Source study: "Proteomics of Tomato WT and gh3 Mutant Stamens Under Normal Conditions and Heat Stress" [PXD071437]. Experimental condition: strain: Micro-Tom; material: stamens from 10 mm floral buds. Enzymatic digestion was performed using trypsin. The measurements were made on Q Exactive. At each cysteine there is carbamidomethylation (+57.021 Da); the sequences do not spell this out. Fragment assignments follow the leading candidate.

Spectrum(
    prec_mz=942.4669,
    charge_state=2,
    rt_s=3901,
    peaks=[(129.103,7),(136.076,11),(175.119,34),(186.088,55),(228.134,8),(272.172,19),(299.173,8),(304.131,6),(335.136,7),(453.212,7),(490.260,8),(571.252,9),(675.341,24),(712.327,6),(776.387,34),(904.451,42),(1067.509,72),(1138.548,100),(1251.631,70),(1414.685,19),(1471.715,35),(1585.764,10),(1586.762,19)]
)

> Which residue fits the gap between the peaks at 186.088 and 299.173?
The match is leucine or isoleucine (L/I): gap 113.085, residue mass 113.084.

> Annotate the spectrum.
1138.548 y(10), 1067.509 y(9), 1251.631 y(11), 186.088 b(2), 904.451 y(8), 1471.715 y(13), 776.387 y(7), 175.119 y(1), 675.341 y(6), 1414.685 y(12), 1586.762 y(14) 13C, 136.076 immonium Y, 1585.764 y(14), 299.173 b(3), 228.134 internal NL, 490.260 y(4), 335.136 internal NGY, 453.212 b(5)-NH3

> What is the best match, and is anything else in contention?
ANLNGYLAYQTGQSLDR 99%

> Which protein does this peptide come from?
ATP-dependent Clp protease proteolytic subunit (clpP2, Q93YH0), residues 240 to 256.

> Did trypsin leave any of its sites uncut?
There are none.

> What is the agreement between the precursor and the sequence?
With a calculated m/z of 942.4659, the error comes to +1.0 ppm.